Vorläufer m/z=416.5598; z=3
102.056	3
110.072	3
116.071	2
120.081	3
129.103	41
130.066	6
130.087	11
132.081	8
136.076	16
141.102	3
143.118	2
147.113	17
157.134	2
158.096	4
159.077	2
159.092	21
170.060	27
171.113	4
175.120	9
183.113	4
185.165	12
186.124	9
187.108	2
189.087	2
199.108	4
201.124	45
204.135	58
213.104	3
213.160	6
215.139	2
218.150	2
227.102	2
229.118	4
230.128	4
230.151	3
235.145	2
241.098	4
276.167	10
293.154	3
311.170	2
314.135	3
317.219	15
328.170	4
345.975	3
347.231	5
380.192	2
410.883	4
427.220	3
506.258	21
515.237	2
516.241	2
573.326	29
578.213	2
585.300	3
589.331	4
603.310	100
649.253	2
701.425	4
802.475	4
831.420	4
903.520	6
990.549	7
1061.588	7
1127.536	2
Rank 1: WASTTKPESLK (99%)
PTMs: none
Calculated monoisotopic mass: 1246.6558 Da
Explained intensity: 27%
Cleavages seen: 8 of 10
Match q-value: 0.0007
What each peak is:
102.056	3 (Imm-E)
110.072	3 (?)
116.071	2 (?)
120.081	3 (?)
129.103	41 (y1-H2O)
130.066	6 (?)
130.087	11 (y1-NH3)
132.081	8 (?)
136.076	16 (?)
141.102	3 (?)
143.118	2 (?)
147.113	17 (y1)
157.134	2 (?)
158.096	4 (?)
159.077	2 (?)
159.092	21 (Imm-W)
170.060	27 (?)
171.113	4 (?)
175.120	9 (?)
183.113	4 (?)
185.165	12 (?)
186.124	9 (?)
187.108	2 (?)
189.087	2 (?)
199.108	4 (?)
201.124	45 (?)
204.135	58 (?)
213.104	3 (?)
213.160	6 (?)
215.139	2 (?)
218.150	2 (?)
227.102	2 (?)
229.118	4 (?)
230.128	4 (a2)
230.151	3 (?)
235.145	2 (?)
241.098	4 (?)
276.167	10 (?)
293.154	3 (?)
311.170	2 (?)
314.135	3 (?)
317.219	15 (?)
328.170	4 (?)
345.975	3 (?)
347.231	5 (y3)
380.192	2 (?)
410.883	4 (precursor-NH3³⁺)
427.220	3 (?)
506.258	21 (?)
515.237	2 (?)
516.241	2 (?)
573.326	29 (y5)
578.213	2 (?)
585.300	3 (?)
589.331	4 (?)
603.310	100 (?)
649.253	2 (?)
701.425	4 (y6)
802.475	4 (y7)
831.420	4 (?)
903.520	6 (y8)
990.549	7 (y9)
1061.588	7 (y10)
1127.536	2 (?)

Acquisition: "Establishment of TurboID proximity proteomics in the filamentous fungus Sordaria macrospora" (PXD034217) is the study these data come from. Sample species: Sordaria macrospora. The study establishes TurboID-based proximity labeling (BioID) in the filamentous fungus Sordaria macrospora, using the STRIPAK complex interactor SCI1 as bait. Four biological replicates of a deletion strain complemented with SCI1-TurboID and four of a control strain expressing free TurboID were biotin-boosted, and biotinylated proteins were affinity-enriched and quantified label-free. Proteolysis was carried out with trypsin. Measured on Q Exactive HF. The software merged each recognised isotope cluster into one peak at charge 1.